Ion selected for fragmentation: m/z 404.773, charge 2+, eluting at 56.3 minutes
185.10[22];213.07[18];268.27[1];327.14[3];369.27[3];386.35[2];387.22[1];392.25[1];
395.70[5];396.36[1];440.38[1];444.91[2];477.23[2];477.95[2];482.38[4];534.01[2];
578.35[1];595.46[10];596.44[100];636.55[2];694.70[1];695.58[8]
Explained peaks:
268.27: y_2 +IK(+8.01)
369.27: y_3 +T
482.38: y_4 +I
596.44: y_5 +N
695.58: y_6 +V
213.07: b_2 +LV
327.14: b_3 +N
185.10: a_2
395.70: prec-18^2+
Peptide candidates:
1) LVNITIK(+8.01)	very strong, 99%
Modifications: a heavy SILAC label on K7
Molecular formula: C31[13C]6H69N7[15N]2O10
Share of listed intensity explained: 86%
Bond coverage: 5 of 6
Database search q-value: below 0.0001

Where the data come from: organism=Staphylococcus aureus subsp. aureus str. Newman. Digestion was done with trypsin. Which fragmentation method? CID. Fragments were measured at unit resolution, so match them within 0.5 m/z.